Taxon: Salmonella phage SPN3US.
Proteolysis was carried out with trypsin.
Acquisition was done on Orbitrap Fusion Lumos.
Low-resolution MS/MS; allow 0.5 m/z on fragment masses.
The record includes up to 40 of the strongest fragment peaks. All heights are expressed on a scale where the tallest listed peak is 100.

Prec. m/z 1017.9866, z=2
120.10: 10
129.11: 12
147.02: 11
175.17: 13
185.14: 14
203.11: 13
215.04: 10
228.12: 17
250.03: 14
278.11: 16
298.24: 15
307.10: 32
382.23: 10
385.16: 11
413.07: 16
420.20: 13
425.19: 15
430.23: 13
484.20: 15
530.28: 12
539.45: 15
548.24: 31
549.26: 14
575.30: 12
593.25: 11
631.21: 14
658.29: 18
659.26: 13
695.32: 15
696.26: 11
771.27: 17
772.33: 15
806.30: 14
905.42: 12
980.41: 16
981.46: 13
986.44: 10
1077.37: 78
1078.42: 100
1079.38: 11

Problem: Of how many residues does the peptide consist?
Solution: Its length is 18 residues.

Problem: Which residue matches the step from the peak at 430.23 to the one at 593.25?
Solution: The two peaks differ by 163.02; this matches tyrosine (Y), residue mass 163.06.

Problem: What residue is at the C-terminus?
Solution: Lysine (K).

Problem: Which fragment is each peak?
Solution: 147.02 y1 +K | 307.10 y2 +C[Carbamidomethyl] | 420.20 y3 +I | 548.24 y5 +GA | 695.32 y6 +F | 980.41 y9 +PST | 1077.37 y10 +P | 539.45 y10++ | 203.11 b2 +TT | 430.23 b4 +IN | 593.25 b5 +Y | 129.11 y1-H2O | 530.28 y5-H2O | 185.14 b2-H2O | 298.24 b3-H2O | 575.30 b5-H2O | 175.17 a2 | 120.10 imm(F) | 549.26 y5 M+1 | 981.46 y9 M+1

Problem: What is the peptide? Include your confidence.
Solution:
#1 TTINYFAM[Oxidation]PPSTFGAIC[Carbamidomethyl]K (99%)

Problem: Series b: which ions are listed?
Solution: b2, b4 and b5.

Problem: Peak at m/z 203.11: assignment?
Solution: That's b2 at m/z 203.11, in other words the first 2 residues (TT), charge 1+.

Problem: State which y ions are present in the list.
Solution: y1, y2, y3, y5, y6, y9 and y10.